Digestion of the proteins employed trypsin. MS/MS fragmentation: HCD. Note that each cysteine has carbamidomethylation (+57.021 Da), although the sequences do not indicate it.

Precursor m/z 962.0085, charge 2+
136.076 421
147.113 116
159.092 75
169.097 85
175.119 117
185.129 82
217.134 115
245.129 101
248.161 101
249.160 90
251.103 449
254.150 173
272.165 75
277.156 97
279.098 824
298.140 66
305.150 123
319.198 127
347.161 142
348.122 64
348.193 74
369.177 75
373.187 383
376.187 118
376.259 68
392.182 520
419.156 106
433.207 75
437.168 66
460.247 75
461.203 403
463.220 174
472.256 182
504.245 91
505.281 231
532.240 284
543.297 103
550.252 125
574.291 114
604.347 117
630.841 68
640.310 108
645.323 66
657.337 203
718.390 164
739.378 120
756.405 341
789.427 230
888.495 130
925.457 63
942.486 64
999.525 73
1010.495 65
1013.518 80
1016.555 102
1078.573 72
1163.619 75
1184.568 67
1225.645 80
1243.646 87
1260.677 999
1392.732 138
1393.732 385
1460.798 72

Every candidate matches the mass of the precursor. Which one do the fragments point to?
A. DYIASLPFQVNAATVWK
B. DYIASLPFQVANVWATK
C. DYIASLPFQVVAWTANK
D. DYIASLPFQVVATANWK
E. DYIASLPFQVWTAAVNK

B - DYIASLPFQVANVWATK.

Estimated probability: 0.99
Peak identities: 147.11 = y1 | 248.16 = y2 | 319.20 = y3 | 505.28 = y4 | 604.35 = y5 | 718.39 = y6 | 789.43 = y7 | 888.50 = y8 | 1016.56 = y9 | 1163.62 = y10 | 1260.68 = y11 | 630.84 = y11++ | 1460.80 = y13 | 279.10 = b2 | 392.18 = b3 | 463.22 = b4 | 550.25 = b5 | 999.53 = y9-NH3 | 1243.65 = y11-NH3 | 532.24 = b5-H2O | 645.32 = b6-H2O | 251.10 = a2 | 185.13 = int IA | 217.13 = int PF-CO | 245.13 = int PF | 249.16 = int YI-CO | 277.16 = int YI | 348.19 = int YIA | 373.19 = int PFQ | 472.26 = int PFQV | 543.30 = int PFQVA | 657.34 = int PFQVAN | 136.08 = Imm-Y | 159.09 = Imm-W